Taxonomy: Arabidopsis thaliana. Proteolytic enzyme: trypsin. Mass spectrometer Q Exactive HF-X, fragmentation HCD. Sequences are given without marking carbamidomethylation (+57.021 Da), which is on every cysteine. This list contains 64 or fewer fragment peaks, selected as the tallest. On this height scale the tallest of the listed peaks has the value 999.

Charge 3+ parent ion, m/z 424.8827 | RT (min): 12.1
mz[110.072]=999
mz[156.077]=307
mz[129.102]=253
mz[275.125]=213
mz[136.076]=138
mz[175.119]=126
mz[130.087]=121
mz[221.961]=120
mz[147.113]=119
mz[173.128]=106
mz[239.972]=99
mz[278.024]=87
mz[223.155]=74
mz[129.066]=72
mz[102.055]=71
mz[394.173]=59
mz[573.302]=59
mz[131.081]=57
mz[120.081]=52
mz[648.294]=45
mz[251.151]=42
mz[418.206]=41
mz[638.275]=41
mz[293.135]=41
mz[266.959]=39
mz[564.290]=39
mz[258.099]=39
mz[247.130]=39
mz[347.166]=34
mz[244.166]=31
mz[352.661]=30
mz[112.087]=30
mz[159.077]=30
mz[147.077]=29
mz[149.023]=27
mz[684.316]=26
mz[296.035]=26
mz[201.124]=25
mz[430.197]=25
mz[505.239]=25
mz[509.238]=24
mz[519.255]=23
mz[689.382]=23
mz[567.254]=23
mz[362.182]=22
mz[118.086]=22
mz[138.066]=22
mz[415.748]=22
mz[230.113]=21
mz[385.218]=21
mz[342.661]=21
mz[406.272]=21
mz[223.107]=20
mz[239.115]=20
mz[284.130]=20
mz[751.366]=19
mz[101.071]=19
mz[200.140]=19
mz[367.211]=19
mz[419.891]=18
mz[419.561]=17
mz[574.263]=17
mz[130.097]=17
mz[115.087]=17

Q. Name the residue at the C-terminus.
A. It is lysine (K).

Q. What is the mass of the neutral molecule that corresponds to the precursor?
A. 1271.626 Da; that is (m/z − 1.00728) times 3.

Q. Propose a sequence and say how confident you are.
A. {"HIEEELHHTK": 0.99}

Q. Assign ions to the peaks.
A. y1 at 147.113, y3 at 385.218, b2 at 251.151, b4 at 509.238, b5 at 638.275, b6 at 751.366, y1-H2O at 129.102, y1-NH3 at 130.087, y3-H2O at 367.211, b3-H2O at 362.182, a2 at 223.155, imm(E) at 102.055, imm(H) at 110.072

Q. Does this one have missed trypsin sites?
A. None present.

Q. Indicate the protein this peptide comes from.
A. Spatacsin carboxy-terminus protein (At4g39420, F4JW20), residues 1665 to 1674 (other genes whose proteins hold it: 4).

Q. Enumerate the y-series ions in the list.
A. y1 and y3.

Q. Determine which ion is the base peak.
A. Identity of m/z 110.072: imm(H) - the immonium ion of histidine.